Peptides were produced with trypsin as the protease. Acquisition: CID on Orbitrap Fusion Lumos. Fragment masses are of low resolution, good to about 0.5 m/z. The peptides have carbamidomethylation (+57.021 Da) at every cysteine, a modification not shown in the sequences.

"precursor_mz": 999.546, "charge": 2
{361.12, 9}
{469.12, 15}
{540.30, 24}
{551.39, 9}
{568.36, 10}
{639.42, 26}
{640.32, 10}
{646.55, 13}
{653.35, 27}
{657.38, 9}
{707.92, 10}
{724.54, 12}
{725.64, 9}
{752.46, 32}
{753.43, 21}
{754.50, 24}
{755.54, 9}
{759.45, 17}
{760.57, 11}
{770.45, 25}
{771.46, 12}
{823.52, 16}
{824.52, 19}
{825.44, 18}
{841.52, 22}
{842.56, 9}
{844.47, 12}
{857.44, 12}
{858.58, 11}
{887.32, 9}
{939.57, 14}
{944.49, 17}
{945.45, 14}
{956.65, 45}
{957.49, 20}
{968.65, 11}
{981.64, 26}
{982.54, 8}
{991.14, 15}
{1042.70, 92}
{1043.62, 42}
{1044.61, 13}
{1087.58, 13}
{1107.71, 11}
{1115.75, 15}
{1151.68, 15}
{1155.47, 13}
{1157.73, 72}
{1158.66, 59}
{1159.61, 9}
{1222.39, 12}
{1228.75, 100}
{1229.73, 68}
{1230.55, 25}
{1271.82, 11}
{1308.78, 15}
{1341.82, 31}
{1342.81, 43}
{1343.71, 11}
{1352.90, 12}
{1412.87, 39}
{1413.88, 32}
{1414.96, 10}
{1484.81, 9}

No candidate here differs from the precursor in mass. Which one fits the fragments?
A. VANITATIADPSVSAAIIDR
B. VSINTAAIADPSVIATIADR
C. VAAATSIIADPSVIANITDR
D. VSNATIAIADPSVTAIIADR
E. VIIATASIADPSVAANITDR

Selected: B, VSINTAAIADPSVIATIADR.

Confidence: firm
Assignments:
1228.75,y12
1042.70,y10
1157.73,y11
1229.73,y12 iso1
1158.66,y11 iso1
956.65,b10
1043.62,y10 iso1
1412.87,y14
752.46,b8-H2O
1413.88,y14 iso1
1341.82,y13
639.42,b7-H2O
770.45,b8
841.52,b9
957.49,b10 iso1
824.52,b9-NH3
759.45,y7
823.52,b9-H2O
939.57,b10-NH3
646.55,y6
771.46,b8 iso1
1352.90,b14
858.58,y8
568.36,b6-H2O
361.12,y3
657.38,b7
842.56,b9 iso1